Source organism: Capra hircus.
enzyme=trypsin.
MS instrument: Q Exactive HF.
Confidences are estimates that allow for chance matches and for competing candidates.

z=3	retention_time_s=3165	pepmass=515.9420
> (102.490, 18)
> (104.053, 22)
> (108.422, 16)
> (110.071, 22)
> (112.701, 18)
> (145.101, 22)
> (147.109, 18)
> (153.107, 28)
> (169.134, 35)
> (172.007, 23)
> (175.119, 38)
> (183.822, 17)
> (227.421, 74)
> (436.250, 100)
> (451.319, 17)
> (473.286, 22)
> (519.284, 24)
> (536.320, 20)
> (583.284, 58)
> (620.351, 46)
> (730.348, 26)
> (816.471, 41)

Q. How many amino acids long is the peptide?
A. The peptide is 10 residues long.

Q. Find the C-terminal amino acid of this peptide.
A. That is arginine (R).

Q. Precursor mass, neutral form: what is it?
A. 1544.804 Da, found by subtracting 1.00728 from the m/z and multiplying the difference by 3.

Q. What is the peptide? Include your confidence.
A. (+304.21)-MM(+15.99)FPVFLGQR (95%)

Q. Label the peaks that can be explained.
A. 104.05 [imm(M)], 175.12 [y1], 436.25 [b1], 473.29 [y4], 583.28 [b2], 620.35 [y5], 730.35 [b3], 816.47 [y7]

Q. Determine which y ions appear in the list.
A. y1, y4, y5 and y7.

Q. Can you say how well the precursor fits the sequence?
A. The expected m/z is 515.9456, making the error -7.0 ppm.

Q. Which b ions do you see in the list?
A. b1, b2 and b3.